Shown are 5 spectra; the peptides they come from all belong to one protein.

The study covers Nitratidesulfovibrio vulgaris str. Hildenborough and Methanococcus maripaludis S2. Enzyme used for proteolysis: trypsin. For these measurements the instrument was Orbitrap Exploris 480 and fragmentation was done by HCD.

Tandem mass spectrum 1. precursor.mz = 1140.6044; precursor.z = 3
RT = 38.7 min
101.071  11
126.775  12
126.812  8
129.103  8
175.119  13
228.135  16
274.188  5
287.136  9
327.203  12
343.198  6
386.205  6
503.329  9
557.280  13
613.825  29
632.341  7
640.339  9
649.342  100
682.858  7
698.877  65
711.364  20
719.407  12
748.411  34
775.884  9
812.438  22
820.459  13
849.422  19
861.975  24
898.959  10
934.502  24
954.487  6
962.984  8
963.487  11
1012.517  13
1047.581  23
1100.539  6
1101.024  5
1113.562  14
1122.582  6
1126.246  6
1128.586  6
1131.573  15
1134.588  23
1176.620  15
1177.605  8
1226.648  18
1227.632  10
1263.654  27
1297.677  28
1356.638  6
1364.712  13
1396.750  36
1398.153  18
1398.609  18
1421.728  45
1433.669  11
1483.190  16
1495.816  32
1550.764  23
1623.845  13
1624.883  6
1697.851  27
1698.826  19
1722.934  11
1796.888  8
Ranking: {"TGQVLEAREEIAVVQVFEGTSELNTSETKVR": "confident, 99%"}
What each peak is: y1 at 175.119 | y2 at 274.188 | y4 at 503.329 | y6 at 719.407 | y7 at 820.459 | y8 at 934.502 | y9 at 1047.581 | y10 at 1176.620 | y11 at 1263.654 | y11++ at 632.341 | y12 at 1364.712 | y12++ at 682.858 | y13 at 1421.728 | y13++ at 711.364 | y14 at 1550.764 | y14++ at 775.884 | y15 at 1697.851 | y15++ at 849.422 | y16 at 1796.888 | y16++ at 898.959 | y17++ at 962.984 | y18++ at 1012.517 | b3 at 287.136 | b4 at 386.205 | b10 at 1113.562 | b10++ at 557.280 | b11 at 1226.648 | b11++ at 613.825 | b12 at 1297.677 | b12++ at 649.342 | b13 at 1396.750 | b13++ at 698.877 | b14 at 1495.816 | b14++ at 748.411 | b15++ at 812.438 | b16 at 1722.934 | b16++ at 861.975 | b21++ at 1122.582 | y17-NH3++ at 954.487 | b12-H2O++ at 640.339 | prec-H2O+++ at 1134.588 | internal-QV at 228.135 | internal-VVQ at 327.203 | Q immonium at 101.071 | y17++ M+1 at 963.487

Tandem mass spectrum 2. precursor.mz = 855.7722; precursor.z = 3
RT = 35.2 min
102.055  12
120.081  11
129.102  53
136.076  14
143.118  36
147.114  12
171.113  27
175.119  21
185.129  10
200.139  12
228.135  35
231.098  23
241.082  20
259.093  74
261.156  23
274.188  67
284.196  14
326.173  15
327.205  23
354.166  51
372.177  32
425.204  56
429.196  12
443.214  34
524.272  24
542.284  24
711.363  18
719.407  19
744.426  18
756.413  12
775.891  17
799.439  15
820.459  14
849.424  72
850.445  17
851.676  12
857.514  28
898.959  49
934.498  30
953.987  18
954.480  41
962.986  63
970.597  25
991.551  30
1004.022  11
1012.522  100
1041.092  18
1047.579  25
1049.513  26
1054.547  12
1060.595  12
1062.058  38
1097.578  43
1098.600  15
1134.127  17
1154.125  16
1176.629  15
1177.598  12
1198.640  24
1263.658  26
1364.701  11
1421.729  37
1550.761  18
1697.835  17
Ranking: {"EEIAVVQVFEGTSELNTSETKVR": "confident, 99%"}
What each peak is: y1 at 175.119 | y2 at 274.188 | y6 at 719.407 | y7 at 820.459 | y8 at 934.498 | y9 at 1047.579 | y10 at 1176.629 | y11 at 1263.658 | y12 at 1364.701 | y13 at 1421.729 | y13++ at 711.363 | y14 at 1550.761 | y14++ at 775.891 | y15 at 1697.835 | y15++ at 849.424 | y16++ at 898.959 | y17++ at 962.986 | y18++ at 1012.522 | y19++ at 1062.058 | y20++ at 1097.578 | y21++ at 1154.125 | b2 at 259.093 | b3 at 372.177 | b4 at 443.214 | b5 at 542.284 | y17-H2O++ at 953.987 | y17-NH3++ at 954.480 | b2-H2O at 241.082 | b3-H2O at 354.166 | b4-H2O at 425.204 | b5-H2O at 524.272 | a1 at 102.055 | a2 at 231.098 | internal-AV-CO at 143.118 | internal-AV at 171.113 | internal-IA at 185.129 | internal-VQ-CO at 200.139 | internal-VQ at 228.135 | internal-IAV at 284.196 | internal-VVQ at 327.205 | F immonium at 120.081

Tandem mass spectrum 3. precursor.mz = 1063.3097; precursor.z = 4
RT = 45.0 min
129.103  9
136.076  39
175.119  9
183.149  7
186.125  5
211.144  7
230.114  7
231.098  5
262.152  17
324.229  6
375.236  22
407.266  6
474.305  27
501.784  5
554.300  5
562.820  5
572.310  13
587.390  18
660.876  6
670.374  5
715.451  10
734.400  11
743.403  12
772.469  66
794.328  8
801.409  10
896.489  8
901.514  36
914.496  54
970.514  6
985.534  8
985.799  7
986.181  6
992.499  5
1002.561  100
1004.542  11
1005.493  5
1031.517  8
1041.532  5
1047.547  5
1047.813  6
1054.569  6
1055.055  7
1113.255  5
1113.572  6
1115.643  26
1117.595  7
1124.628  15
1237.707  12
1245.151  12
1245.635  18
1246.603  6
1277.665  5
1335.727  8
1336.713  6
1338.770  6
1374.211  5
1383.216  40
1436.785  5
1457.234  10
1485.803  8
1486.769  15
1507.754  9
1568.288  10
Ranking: {"GKEGTVTQIPILTM[Oxidation]PDDDITHPIPDLTGYITEGQIVLSR": "confident, 99%"}
What each peak is: y1 at 175.119 | y2 at 262.152 | y3 at 375.236 | y4 at 474.305 | y5 at 587.390 | y6 at 715.451 | y7 at 772.469 | y8 at 901.514 | y9 at 1002.561 | y9++ at 501.784 | y10 at 1115.643 | y12 at 1335.727 | y13 at 1436.785 | y25++ at 1383.216 | b2 at 186.125 | b6 at 572.310 | b8 at 801.409 | b9 at 914.496 | b11 at 1124.628 | b11++ at 562.820 | b12 at 1237.707 | b13 at 1338.770 | b14 at 1485.803 | b14++ at 743.403 | b23++ at 1245.151 | b28++ at 1486.769 | b29++ at 1568.288 | y9-NH3 at 985.534 | y25-H2O++ at 1374.211 | b6-H2O at 554.300 | b9-H2O at 896.489 | b13-H2O++ at 660.876 | b14-H2O++ at 734.400 | internal-IP-CO at 183.149 | internal-IP at 211.144 | internal-TQ at 230.114 | internal-TE at 231.098 | internal-IPI at 324.229 | Y immonium at 136.076

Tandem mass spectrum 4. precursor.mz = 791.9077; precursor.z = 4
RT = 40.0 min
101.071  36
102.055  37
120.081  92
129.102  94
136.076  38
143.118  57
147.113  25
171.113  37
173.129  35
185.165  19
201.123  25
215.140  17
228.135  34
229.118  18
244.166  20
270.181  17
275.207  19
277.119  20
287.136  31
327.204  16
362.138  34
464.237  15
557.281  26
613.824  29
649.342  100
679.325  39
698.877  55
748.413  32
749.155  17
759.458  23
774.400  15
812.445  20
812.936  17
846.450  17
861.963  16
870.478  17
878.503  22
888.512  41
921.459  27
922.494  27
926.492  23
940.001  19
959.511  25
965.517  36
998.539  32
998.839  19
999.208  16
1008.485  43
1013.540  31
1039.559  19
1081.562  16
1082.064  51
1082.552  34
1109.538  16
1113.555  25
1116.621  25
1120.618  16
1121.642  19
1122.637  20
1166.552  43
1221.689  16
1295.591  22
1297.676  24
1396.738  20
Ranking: {"TGQVLEAREEIAVVQVFEGTSELNTSETK": "confident, 99%"}
What each peak is: y1 at 147.113 | y4 at 464.237 | y6 at 679.325 | y8 at 921.459 | y9 at 1008.485 | y10 at 1109.538 | y11 at 1166.552 | y12 at 1295.591 | b3 at 287.136 | b10 at 1113.555 | b10++ at 557.281 | b11++ at 613.824 | b12 at 1297.676 | b12++ at 649.342 | b13 at 1396.738 | b13++ at 698.877 | b14++ at 748.413 | b15++ at 812.445 | b16++ at 861.963 | y1-H2O at 129.102 | y7-H2O at 774.400 | y20-H2O++ at 1082.064 | y20-NH3++ at 1082.552 | b17-H2O++ at 926.492 | internal-AV-CO at 143.118 | internal-AV at 171.113 | internal-QV at 228.135 | internal-AVV at 270.181 | internal-FE at 277.119 | internal-VVQ at 327.204 | Q immonium at 101.071 | E immonium at 102.055 | F immonium at 120.081

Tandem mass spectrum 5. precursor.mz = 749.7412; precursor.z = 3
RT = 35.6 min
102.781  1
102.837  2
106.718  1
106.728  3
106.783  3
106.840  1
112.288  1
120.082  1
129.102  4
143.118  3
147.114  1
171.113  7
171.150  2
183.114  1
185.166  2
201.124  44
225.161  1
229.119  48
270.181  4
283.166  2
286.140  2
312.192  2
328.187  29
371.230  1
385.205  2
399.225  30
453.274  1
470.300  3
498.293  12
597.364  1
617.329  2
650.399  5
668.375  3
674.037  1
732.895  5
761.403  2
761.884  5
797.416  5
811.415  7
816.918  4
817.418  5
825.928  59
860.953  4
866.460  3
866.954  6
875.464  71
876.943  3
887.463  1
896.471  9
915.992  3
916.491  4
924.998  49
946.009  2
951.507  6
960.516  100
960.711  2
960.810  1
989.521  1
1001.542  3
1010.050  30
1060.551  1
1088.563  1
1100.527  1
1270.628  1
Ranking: {"DLVAVVGEEALTERDRSFLK": "confident, 99%"}
What each peak is: y1 at 147.114 | y5 at 650.399 | y11++ at 668.375 | y12++ at 732.895 | y13++ at 797.416 | y14++ at 825.928 | y15++ at 875.464 | y16++ at 924.998 | y17++ at 960.516 | y18++ at 1010.050 | b2 at 229.119 | b3 at 328.187 | b4 at 399.225 | b5 at 498.293 | b6 at 597.364 | y1-H2O at 129.102 | y14-H2O++ at 816.918 | y14-NH3++ at 817.418 | y15-H2O++ at 866.460 | y15-NH3++ at 866.954 | y16-H2O++ at 915.992 | y16-NH3++ at 916.491 | y17-H2O++ at 951.507 | y18-NH3++ at 1001.542 | a2 at 201.124 | a4 at 371.230 | a5 at 470.300 | internal-VA-CO at 143.118 | internal-VA at 171.113 | internal-VAV at 270.181 | internal-VGE at 286.140 | F immonium at 120.082

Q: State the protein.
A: A-type ATP synthase subunit B (atpB, Q6LYE6, Methanococcus maripaludis).

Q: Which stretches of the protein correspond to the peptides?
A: TGQVLEAREEIAVVQVFEGTSELNTSETK (46-74), TGQVLEAREEIAVVQVFEGTSELNTSETKVR (46-76), EEIAVVQVFEGTSELNTSETKVR (54-76), GKEGTVTQIPILTMPDDDITHPIPDLTGYITEGQIVLSR (298-336), DLVAVVGEEALTERDRSFLK (389-408).

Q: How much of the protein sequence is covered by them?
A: Of 462 residues, they cover 90 (19%).